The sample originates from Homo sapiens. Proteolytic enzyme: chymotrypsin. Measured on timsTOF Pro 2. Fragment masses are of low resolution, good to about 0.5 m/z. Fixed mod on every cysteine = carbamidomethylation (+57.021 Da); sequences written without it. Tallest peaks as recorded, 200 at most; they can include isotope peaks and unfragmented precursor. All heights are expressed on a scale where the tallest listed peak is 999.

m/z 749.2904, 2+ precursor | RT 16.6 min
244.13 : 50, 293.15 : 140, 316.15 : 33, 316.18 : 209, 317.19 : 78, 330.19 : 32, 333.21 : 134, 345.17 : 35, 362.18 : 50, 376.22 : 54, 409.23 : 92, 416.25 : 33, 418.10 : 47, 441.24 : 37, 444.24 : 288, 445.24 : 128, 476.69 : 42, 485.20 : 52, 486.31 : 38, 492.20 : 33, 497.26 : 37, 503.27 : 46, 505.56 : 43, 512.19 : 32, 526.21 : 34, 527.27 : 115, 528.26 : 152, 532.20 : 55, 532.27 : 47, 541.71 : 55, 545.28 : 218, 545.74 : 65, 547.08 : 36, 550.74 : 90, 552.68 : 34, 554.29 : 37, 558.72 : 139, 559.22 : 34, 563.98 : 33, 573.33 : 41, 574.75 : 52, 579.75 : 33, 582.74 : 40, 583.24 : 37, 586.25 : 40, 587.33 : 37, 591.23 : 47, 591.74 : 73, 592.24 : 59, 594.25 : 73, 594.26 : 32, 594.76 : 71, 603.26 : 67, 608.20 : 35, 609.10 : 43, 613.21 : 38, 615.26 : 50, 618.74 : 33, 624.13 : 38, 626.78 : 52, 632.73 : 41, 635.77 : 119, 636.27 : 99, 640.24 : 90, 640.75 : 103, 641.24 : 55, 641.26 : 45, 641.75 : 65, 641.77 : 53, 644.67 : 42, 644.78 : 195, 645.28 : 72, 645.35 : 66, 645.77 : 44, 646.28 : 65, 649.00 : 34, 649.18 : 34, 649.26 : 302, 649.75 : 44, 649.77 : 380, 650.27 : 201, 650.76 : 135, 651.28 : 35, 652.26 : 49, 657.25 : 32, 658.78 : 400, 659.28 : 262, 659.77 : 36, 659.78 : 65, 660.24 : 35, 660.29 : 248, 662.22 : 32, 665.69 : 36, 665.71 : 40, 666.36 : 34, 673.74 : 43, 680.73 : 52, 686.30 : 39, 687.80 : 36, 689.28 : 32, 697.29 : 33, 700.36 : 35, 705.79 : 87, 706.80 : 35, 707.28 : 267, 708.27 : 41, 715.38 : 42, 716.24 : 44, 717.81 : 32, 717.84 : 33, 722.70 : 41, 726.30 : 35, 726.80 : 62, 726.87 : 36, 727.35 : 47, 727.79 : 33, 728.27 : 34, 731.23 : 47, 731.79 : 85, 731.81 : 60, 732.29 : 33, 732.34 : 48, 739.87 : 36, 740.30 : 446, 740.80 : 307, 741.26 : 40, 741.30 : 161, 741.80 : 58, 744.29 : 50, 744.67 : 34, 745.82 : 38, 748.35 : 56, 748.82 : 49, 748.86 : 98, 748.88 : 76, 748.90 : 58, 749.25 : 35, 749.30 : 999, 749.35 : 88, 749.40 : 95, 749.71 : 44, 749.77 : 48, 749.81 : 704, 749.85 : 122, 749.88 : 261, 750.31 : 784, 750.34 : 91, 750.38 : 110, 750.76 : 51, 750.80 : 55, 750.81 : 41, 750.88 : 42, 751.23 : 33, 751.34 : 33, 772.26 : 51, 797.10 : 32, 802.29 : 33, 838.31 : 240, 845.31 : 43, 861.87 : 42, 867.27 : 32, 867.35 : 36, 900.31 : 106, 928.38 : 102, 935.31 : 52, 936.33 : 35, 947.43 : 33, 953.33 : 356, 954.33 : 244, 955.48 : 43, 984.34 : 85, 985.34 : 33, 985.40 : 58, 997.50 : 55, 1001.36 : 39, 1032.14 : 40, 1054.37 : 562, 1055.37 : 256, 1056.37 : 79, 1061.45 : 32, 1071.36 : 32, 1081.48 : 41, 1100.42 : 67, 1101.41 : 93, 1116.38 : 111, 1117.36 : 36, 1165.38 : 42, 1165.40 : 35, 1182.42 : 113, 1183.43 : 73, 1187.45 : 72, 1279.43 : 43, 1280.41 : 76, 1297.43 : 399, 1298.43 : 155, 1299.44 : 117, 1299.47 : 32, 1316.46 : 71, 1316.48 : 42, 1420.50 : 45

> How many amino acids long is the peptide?
13 residues long.

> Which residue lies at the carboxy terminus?
Tyrosine (Y).

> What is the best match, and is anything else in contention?
SLDQTDMHGDSEY, very high, 99%

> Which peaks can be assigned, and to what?
  707.28 y6
  838.31 y7 +M
  953.33 y8 +D
  1054.37 y9 +T
  1182.42 y10 +Q
  591.74 y10^2
  1297.43 y11 +D
  649.26 y11^2
  705.79 y12^2 +L
  316.18 b3 +SLD
  444.24 b4 +Q
  545.28 b5 +T
  928.38 b8 +DMH
  1100.42 b10 +GD
  1187.45 b11 +S
  1316.46 b12 +E
  658.78 b12^2
  293.15 y2-18
  689.28 y6-18
  935.31 y8-18
  1165.38 y10-17
  1279.43 y11-18
  1280.41 y11-17
  527.27 b5-18
  528.26 b5-17
  416.25 a4
  740.30 precursor-18^2
  708.27 y6 M+1
  936.33 y8-18 M+1
  954.33 y8 M+1
  1055.37 y9 M+1
  1183.43 y10 M+1
  1298.43 y11 M+1

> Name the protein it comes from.
Calreticulin (CALR, P27797), residues 116 to 128.

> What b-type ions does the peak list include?
b3, b4, b5, b8, b10, b11 and b12.

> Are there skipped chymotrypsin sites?
1, on the C-terminal side of L2.

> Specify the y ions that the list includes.
y6, y7, y8, y9, y10, y11 and y12.